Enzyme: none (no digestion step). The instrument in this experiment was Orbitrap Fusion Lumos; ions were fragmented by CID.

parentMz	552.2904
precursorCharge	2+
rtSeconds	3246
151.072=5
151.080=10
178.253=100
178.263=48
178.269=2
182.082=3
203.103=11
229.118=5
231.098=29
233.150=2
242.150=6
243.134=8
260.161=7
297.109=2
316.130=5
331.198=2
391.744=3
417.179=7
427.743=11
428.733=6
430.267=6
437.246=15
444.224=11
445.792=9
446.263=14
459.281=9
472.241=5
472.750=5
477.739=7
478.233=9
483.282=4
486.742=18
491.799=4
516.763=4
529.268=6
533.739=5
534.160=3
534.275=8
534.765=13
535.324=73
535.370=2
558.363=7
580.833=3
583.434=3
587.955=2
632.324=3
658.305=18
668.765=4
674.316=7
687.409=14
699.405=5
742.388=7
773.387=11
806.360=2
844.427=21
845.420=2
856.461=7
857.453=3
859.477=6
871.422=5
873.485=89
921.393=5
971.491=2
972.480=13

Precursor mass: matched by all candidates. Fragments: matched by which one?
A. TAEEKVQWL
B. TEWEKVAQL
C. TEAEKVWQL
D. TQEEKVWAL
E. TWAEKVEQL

Option B. Tally of matched b and y ions: 2 for A, 14 for B, 7 for C, 2 for D and 4 for E.

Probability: 99%
Interpreted peaks:
y2 260.161
y3 331.198
y4 430.267
y5 558.363
y6 687.409
y7 873.485
y7^2 437.246
b2 231.098
b3 417.179
b5 674.316
b6 773.387
b7 844.427
b8 972.480
b8^2 486.742
y2-H2O 242.150
y2-NH3 243.134
y7-NH3 856.461
y7-NH3^2 428.733
b8-H2O^2 477.739
b8-NH3^2 478.233
a2 203.103
int WEK 444.224